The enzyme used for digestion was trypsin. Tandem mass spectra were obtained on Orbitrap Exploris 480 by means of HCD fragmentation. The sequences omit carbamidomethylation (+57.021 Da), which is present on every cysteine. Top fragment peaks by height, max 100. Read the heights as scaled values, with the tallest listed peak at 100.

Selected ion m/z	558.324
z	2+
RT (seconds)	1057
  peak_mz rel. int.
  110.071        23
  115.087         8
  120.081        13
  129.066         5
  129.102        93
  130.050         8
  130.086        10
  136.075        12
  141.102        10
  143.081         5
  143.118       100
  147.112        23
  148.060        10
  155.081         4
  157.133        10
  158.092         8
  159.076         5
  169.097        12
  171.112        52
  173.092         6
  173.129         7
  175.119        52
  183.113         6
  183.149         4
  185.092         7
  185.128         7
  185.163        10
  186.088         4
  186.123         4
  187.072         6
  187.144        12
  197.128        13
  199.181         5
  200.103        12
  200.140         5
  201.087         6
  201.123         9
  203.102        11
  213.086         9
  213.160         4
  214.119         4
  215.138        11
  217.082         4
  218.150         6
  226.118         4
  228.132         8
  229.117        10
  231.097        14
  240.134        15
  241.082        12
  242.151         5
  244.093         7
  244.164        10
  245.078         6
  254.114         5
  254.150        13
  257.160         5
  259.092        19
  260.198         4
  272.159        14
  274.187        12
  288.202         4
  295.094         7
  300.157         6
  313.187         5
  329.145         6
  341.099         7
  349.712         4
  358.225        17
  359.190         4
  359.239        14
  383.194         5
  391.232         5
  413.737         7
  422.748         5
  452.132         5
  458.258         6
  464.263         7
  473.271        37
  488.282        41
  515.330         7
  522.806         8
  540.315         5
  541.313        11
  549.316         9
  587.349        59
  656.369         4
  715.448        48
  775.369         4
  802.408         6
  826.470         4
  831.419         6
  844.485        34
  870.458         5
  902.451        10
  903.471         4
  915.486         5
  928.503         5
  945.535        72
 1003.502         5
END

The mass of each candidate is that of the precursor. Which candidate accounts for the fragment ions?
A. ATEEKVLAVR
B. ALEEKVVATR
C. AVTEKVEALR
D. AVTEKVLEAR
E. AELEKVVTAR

It is C, AVTEKVEALR. Number of matched b and y ions: 4 for A, 3 for B, 14 for C, 12 for D and 3 for E.

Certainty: 99%
Annotated peaks:
- 175.119: y1
- 288.202: y2
- 359.239: y3
- 488.282: y4
- 587.349: y5
- 715.448: y6
- 358.225: y6²⁺
- 844.485: y7
- 422.748: y7²⁺
- 945.535: y8
- 473.271: y8²⁺
- 522.806: y9²⁺
- 171.112: b2
- 272.159: b3
- 158.092: y1-NH3
- 349.712: y6-NH3²⁺
- 826.470: y7-H2O
- 413.737: y7-H2O²⁺
- 928.503: y8-NH3
- 464.263: y8-H2O²⁺
- 254.150: b3-H2O
- 383.194: b4-H2O
- 143.118: a2
- 244.164: a3
- 549.316: precursor-H2O²⁺
- 157.133: int. AL-CO
- 173.092: int. EA-CO
- 173.129: int. VT-CO
- 183.113: int. VT-H2O
- 185.128: int. AL
- 201.087: int. EA
- 201.123: int. VT
- 203.102: int. TE-CO
- 213.086: int. TE-H2O
- 229.117: int. VE
- 231.097: int. TE
- 300.157: int. VEA
- 359.190: int. TEK
- 458.258: int. VTEK